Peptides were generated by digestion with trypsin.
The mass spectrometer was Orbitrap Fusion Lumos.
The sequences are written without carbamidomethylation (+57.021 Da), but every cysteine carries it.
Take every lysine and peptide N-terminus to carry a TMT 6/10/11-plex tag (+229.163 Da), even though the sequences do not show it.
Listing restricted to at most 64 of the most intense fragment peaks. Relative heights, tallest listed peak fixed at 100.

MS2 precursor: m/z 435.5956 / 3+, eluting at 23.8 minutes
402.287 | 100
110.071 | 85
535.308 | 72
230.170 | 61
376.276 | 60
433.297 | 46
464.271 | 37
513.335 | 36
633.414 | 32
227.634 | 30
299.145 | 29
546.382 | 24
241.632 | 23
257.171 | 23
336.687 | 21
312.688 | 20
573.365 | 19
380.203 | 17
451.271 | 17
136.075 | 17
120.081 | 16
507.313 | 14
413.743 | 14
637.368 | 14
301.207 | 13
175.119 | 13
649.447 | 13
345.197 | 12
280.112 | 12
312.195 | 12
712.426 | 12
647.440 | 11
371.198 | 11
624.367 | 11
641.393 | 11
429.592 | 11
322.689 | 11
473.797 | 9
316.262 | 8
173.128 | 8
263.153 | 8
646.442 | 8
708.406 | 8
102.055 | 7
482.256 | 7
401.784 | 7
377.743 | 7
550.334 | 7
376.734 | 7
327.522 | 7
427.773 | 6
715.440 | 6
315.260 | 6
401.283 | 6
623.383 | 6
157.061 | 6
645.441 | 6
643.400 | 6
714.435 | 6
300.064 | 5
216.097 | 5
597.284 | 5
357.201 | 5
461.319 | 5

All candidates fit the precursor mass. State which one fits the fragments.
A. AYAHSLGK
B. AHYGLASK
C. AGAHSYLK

A; AYAHSLGK. Counting the matched b and y ions gives 9 for A, 3 for B and 2 for C.

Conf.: 99%
Peak labels:
immonium H: 110.071
immonium Y: 136.075
intact tag: 230.170
b1: 301.207
b4^2: 336.687
b5-18^2: 371.198
y1: 376.276
y5-18^2: 376.734
b5^2: 380.203
precursor-18^3: 429.592
y2: 433.297
b2: 464.271
a3: 507.313
b3: 535.308
y3: 546.382
y4: 633.414